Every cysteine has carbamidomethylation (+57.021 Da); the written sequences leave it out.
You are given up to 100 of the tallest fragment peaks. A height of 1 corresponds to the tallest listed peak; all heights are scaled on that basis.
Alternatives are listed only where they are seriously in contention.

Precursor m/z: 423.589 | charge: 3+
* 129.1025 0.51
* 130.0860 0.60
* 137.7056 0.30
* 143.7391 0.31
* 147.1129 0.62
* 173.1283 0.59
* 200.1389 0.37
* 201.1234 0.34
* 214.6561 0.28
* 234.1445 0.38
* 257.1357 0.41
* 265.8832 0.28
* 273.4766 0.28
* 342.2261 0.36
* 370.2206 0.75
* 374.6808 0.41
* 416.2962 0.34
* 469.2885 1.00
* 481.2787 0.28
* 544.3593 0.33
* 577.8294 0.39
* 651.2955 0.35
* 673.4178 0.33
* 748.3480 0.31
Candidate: (carb)-GRLVQQQRLK
How sure: moderate, 65%
Explained peaks:
ion	m/z
y1	147.1129
y3	416.2962
y4	544.3593
b2	257.1357
b3	370.2206
b4	469.2885
y1-H2O	129.1025
y1-NH3	130.0860
y3-NH3(2+)	200.1389
a3	342.2261

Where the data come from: organism=Trichoplusia ni. The sample: strain: High Five cells; material: purified recombinant human UBR4/KCMF1/CALM1 complex with copurified insect proteins; extract: HisTrap affinity and size-exclusion purification. Peptides were generated by digestion with trypsin. The fragmentation method was HCD, and the measurements were made on Orbitrap Exploris 480.